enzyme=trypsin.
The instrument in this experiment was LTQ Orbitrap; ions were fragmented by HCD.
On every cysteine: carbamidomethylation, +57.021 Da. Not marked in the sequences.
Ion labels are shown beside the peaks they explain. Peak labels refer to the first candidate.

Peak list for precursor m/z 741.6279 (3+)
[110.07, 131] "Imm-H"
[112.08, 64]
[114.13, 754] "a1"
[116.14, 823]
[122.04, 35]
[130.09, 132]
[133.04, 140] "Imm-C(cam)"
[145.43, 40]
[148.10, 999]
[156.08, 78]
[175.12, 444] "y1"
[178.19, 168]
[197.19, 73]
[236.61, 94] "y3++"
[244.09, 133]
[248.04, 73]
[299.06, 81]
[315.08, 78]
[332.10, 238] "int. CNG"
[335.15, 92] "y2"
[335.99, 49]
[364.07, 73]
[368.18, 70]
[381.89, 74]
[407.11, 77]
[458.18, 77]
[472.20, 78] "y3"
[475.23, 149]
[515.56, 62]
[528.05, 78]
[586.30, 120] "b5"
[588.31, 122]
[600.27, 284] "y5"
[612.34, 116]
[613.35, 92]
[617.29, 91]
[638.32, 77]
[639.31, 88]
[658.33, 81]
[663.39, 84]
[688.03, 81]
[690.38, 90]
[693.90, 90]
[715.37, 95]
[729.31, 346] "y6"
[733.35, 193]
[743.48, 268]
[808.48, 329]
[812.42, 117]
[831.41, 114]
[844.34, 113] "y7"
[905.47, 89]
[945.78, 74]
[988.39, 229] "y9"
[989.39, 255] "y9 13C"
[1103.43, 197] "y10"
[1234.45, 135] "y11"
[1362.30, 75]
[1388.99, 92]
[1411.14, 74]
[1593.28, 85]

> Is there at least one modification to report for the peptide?
Modified: yes (dimethylation on the N-terminus).

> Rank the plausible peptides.
1. [+28.0313]-LCNGIQDCMDGSDEGAHCR (confidence 90%)

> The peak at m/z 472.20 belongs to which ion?
It is y3 at m/z 472.20: the last 3 residues (HCR), charge 1+.